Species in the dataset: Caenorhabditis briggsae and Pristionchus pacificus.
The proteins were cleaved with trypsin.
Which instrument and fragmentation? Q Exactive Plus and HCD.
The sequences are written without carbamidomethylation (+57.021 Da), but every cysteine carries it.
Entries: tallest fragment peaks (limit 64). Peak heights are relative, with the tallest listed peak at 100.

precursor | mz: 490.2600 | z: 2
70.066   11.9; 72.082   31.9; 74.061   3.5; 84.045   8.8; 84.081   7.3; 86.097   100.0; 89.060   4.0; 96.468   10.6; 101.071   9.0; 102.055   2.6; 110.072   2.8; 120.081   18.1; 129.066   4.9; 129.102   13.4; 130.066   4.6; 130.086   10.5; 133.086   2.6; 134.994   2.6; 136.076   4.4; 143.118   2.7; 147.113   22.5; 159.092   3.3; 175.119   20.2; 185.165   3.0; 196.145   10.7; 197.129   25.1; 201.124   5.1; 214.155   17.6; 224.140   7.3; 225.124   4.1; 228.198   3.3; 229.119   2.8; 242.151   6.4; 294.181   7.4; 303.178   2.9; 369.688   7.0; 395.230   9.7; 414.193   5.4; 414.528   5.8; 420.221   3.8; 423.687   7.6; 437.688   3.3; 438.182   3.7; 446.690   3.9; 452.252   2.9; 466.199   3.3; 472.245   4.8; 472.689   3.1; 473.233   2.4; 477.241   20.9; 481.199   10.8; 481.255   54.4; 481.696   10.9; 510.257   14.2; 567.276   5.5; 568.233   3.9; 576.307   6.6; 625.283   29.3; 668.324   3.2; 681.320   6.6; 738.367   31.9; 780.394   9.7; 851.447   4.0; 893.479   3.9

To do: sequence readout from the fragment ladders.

Precursor neutral mass is 978.505 Da (m/z 490.2600, charge state 2+).

Reading from the C-terminal end, the y series starts at water plus a proton (19.018):
y1 147.113: +128.095 = K
y2 294.181: +147.068 = F
y3 395.230: +101.049 = T
y4 510.257: +115.027 = D
y5 625.283: +115.026 = D
y6 738.367: +113.084 = L/I
y7 851.447: +113.080 = L/I
MH+ exceeds the last y ion by 128.07, corresponding to Q

QLLDDTFK matches; calculated mass 978.502 Da. The masses do not tell L from I, so that choice is not read from the ladders.

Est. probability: 0.99
Annotated peaks: 74.061: immonium T, 84.045: immonium Q-NH3, 84.081: immonium K-NH3, 86.097: immonium L/I, 101.071: a1, 120.081: immonium F, 129.102: y1-H2O, 130.086: y1-NH3, 147.113: y1, 201.124: int(LD-CO), 214.155: a2, 224.140: b2-H2O, 225.124: b2-NH3, 229.119: int(LD), 242.151: b2, 294.181: y2, 369.688: y6^2, 395.230: y3, 452.252: b4-H2O, 481.255: parent-H2O^2, 510.257: y4, 567.276: b5-H2O, 625.283: y5, 668.324: b6-H2O, 738.367: y6, 851.447: y7